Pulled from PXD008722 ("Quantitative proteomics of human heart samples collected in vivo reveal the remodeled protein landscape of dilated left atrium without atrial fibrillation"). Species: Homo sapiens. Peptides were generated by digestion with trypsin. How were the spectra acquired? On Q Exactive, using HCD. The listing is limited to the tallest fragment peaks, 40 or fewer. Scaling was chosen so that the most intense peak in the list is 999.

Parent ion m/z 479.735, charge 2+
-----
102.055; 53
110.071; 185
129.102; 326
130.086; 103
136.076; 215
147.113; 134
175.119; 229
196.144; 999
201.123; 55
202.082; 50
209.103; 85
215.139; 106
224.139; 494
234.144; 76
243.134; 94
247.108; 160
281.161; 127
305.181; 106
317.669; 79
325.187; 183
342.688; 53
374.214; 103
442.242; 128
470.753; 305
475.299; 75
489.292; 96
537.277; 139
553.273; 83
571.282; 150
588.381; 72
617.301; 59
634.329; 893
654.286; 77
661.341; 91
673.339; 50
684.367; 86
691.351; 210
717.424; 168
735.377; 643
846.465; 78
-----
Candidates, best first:
#1 (pyro)-QYLEHASK [99%]
Calculated monoisotopic mass: 957.4556 Da; Source protein: Trafficking protein particle complex subunit 6B (TRAPPC6B, Q86SZ2); Organism: Homo sapiens; Measured neutral mass: 957.455 Da; Order not fixed by the main ion series: Q1-Y2
Annotated peaks: 147.11 [y1] | 234.14 [y2] | 305.18 [y3] | 442.24 [y4] | 571.28 [y5] | 684.37 [y6] | 342.69 [y6^2+] | 654.29 [b5] | 129.10 [y1-H2O] | 130.09 [y1-NH3] | 553.27 [y5-H2O] | 247.11 [a2] | 102.06 [E immonium] | 110.07 [H immonium] | 136.08 [Y immonium]